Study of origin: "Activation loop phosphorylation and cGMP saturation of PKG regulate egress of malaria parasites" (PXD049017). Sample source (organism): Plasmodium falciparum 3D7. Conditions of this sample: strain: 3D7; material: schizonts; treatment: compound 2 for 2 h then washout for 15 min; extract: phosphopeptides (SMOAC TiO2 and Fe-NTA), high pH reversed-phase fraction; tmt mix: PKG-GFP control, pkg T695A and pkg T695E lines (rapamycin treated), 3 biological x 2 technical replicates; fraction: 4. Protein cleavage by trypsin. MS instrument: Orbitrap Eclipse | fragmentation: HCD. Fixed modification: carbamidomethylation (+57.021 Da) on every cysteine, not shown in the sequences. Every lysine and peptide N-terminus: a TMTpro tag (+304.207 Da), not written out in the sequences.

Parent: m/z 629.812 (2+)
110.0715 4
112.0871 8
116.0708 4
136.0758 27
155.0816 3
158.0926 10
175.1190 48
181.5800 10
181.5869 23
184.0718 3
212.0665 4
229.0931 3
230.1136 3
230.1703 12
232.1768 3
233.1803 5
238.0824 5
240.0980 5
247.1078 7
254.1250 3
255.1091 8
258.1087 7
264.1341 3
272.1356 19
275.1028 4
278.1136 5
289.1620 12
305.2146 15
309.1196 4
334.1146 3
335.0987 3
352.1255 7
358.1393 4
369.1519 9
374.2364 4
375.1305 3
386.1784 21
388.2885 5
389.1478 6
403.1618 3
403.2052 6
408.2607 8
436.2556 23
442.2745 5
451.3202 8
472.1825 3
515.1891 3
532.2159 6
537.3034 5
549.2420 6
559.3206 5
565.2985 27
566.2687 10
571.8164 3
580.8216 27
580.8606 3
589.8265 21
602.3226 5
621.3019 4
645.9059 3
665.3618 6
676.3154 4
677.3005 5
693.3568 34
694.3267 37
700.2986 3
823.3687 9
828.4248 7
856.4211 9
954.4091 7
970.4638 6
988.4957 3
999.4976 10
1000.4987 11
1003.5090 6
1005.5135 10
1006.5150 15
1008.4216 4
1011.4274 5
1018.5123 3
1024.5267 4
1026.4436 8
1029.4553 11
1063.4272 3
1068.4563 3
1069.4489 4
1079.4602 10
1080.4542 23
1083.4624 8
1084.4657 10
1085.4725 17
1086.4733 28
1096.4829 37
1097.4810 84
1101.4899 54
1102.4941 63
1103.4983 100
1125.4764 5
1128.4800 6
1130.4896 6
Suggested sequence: MEQYNNR (confidence 99%)
PTMs: only the fixed ones
Calculated mass: 1257.6097 Da
Share of listed intensity explained: 30%
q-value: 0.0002
Source protein: Erythrocyte binding antigen-181 (PF3D7_0102500, Q8I2B4)
Organism: Plasmodium falciparum
Precursor neutral mass: 1257.609 Da
Order taken from the database: none
What each peak is: {"y1": 175.1190, "y2": 289.1620, "y3": 403.2052, "y4": 566.2687, "y5": 694.3267, "y6": 823.3687, "b1": 436.2556, "b2": 565.2985, "b3": 693.3568, "b4": 856.4211, "b5": 970.4638, "y1-17": 158.0926, "y2-17": 272.1356, "y3-17": 386.1784, "y4-17": 549.2420, "y5-17": 677.3005, "a1": 408.2607, "a2": 537.3034, "a3": 665.3618, "a4": 828.4248, "precursor-17^2": 621.3019, "immonium R-17": 112.0871, "immonium Y": 136.0758, "intact tag": 305.2146}